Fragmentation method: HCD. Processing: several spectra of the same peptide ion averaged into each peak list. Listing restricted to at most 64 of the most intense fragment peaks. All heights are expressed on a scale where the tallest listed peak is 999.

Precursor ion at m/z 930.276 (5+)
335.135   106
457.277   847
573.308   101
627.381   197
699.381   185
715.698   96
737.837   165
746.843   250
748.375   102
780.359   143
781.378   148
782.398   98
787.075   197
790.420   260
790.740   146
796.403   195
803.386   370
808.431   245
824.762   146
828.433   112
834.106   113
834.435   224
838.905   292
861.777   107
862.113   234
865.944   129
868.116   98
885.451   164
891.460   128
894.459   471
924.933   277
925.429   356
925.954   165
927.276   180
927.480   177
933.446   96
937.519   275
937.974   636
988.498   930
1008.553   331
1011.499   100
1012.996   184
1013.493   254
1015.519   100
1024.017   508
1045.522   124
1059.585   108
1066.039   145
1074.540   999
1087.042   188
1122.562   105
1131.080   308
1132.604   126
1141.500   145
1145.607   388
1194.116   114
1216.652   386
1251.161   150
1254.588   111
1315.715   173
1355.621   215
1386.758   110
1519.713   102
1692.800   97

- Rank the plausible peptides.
  - DFGGRFMAQMLTHIAGDKPVTILTATSGDTGAAVAHAFYGLPNVK [99%]

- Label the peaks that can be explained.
  y4 at 457.277, y10 2+ at 573.308, y6 at 627.381, b13-H2O 2+ at 737.837, b13 2+ at 746.843, b22 3+ at 796.403, b14 2+ at 803.386, y16 2+ at 808.431, b23 3+ at 834.106, b23 3+ iso1 at 834.435, b15 2+ at 838.905, y17 2+ at 865.944, y18-H2O 2+ at 885.451, b25 3+ at 891.460, y18 2+ at 894.459, b17 2+ at 924.933, b17 2+ iso1 at 925.429, y8 at 937.519, y19 2+ at 937.974, y20 2+ at 988.498, y9 at 1008.553, b29 3+ at 1011.499, y21-NH3 2+ at 1015.519, y21 2+ at 1024.017, y22-NH3 2+ at 1066.039, y22 2+ at 1074.540, b20 2+ at 1087.042, y23-NH3 2+ at 1122.562, y23 2+ at 1131.080, b10 at 1141.500, y10 at 1145.607, b22 2+ at 1194.116, y11 at 1216.652, b11 at 1254.588, y12 at 1315.715, b12 at 1355.621, y13 at 1386.758

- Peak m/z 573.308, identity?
  m/z 573.308 corresponds to y10 2+, i.e. the last 10 residues (HAFYGLPNVK), charge 2+.

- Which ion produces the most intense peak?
  At m/z 1074.540 the ion is y22 2+, which denotes the last 22 residues (TATSGDTGAAVAHAFYGLPNVK), charge 2+.